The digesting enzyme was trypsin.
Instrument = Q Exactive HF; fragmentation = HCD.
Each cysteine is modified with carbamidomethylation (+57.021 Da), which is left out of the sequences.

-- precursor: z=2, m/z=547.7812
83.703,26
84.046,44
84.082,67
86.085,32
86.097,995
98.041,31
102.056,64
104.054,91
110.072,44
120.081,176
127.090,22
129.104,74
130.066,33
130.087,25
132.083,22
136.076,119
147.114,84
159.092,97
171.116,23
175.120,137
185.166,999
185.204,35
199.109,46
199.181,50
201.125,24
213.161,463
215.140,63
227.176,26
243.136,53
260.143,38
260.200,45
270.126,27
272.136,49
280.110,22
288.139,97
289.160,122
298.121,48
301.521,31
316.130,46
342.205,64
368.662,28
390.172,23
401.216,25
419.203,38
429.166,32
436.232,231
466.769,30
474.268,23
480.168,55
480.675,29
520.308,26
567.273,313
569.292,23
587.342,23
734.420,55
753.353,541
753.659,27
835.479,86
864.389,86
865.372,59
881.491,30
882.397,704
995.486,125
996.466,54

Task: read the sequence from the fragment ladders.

The precursor's neutral mass is 1093.548 Da, given m/z 547.7812 and charge 2+.

y-ion ladder, read starting at the C-terminus, from H2O plus a proton (19.018):
y1 175.120: +156.102 = R
y2 289.160: +114.040 = N
y3 436.232: +147.072 = F
y4 567.273: +131.041 = M
y5 753.353: +186.080 = W
y6 882.397: +129.044 = E
y7 995.486: +113.089 = L/I
Step from the final y ion to the whole peptide (MH+): 99.07 = V

With a proton (1.007) as the starting point, the b ladder from the N-terminus reads:
b2 213.161: +212.154 = maybe L/I + V; order not shown
b3 342.205: +129.044 = E

The matched sequence, VLEWMFNR, has a theoretical mass of 1093.538 Da. The ladders do not distinguish L from I.

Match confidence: very high, 99%
What each peak is:
Imm-E-H2O: 84.046
Imm-L/I: 86.097
Imm-E: 102.056
Imm-M: 104.054
Imm-F: 120.081
Imm-W: 159.092
y1: 175.120
a2: 185.166
b2: 213.161
internal-LE-CO: 215.140
internal-LE: 243.136
y2-NH3: 272.136
y2: 289.160
internal-EW-H2O: 298.121
internal-EW: 316.130
b3: 342.205
y3-NH3: 419.203
y3: 436.232
y4: 567.273
y5: 753.353
y6-H2O: 864.389
y6-NH3: 865.372
y6: 882.397
y7: 995.486